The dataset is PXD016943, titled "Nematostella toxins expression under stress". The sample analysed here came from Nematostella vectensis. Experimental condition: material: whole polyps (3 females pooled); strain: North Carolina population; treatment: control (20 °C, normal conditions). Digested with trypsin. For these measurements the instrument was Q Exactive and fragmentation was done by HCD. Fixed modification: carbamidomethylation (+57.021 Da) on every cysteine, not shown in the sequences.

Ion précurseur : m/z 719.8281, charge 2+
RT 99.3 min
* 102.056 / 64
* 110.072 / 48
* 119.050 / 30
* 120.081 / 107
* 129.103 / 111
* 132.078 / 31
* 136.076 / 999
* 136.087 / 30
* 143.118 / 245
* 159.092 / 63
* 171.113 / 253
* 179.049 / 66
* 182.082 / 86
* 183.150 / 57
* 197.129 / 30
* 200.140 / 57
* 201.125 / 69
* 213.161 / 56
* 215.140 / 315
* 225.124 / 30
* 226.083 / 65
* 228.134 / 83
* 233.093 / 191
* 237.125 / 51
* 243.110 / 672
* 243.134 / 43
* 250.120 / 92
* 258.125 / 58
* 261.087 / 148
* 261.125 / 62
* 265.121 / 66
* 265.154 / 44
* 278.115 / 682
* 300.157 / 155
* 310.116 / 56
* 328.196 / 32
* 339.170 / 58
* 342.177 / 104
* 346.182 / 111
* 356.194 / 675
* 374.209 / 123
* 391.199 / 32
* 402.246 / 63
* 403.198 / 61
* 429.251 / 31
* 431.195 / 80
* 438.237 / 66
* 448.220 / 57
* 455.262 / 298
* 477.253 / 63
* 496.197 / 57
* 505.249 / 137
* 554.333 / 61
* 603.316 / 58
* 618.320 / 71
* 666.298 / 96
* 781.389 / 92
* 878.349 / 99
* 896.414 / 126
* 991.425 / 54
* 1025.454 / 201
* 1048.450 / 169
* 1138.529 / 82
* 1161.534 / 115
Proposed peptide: YNLGIGDHWSNY
Reliability: firm, 99%
Other contenders: -
Modifications: none
Theoretical neutral mass: 1437.6313 Da
Protein match: Uncharacterized protein (NEMVEDRAFT_v1g208719, A7S971)
Neutral mass: 1437.642 Da
Termini: one end was not made by the enzyme
Residues whose order the peaks leave open: Y1-N2, D7-N11
Fragment matches: 110.07: imm. H, 136.08: imm. Y, 159.09: imm. W, 182.08: y1, 228.13: internal GIG, 250.12: a2, 261.09: b2-17, 278.12: b2, 310.12: internal GDH, 391.20: b3, 431.20: b4-17, 448.22: b4, 496.20: internal GDHW, 618.32: b6, 878.35: y7, 991.43: y8, 1048.45: y9, 1161.53: y10